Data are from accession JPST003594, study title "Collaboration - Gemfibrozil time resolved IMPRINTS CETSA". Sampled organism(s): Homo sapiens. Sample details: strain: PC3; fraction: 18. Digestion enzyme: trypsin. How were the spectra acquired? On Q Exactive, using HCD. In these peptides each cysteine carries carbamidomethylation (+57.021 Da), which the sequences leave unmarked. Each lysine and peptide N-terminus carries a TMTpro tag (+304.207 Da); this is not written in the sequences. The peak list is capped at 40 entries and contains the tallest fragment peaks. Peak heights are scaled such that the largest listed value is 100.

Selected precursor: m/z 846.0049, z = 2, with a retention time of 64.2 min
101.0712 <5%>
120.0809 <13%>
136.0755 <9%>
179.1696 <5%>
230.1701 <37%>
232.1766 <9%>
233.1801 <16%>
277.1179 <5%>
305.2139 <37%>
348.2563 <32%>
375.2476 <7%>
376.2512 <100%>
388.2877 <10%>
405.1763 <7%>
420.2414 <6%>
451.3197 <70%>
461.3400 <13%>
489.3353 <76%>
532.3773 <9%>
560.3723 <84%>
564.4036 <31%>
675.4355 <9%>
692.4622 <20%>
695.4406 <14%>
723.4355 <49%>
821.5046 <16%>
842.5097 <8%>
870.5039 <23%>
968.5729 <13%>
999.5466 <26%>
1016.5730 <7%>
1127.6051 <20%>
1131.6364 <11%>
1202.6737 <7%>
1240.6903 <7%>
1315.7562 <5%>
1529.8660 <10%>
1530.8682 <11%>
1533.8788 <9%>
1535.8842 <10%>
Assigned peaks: {"Q immonium": 101.0712, "F immonium": 120.0809, "Y immonium": 136.0755, "internal FE": 277.1179, "tag ion": 305.2139, "a1": 348.2563, "b1": 376.2512, "internal FEQ": 405.1763, "y1": 451.3197, "a2": 461.3400, "b2": 489.3353, "a3": 532.3773, "b3": 560.3723, "y2": 564.4036, "y3-NH3": 675.4355, "y3": 692.4622, "a4": 695.4406, "b4": 723.4355, "y4": 821.5046, "a5": 842.5097, "b5": 870.5039, "y5": 968.5729, "b6": 999.5466, "b7": 1127.6051, "y6": 1131.6364, "y7": 1202.6737, "b8": 1240.6903, "y8": 1315.7562}
Top hit: ALAYFEQLK 99%
Mods: only the fixed ones
Explained intensity: 84%
Protein: Exportin-T (XPOT, O43592)
Position in protein: 21-29
Species: Homo sapiens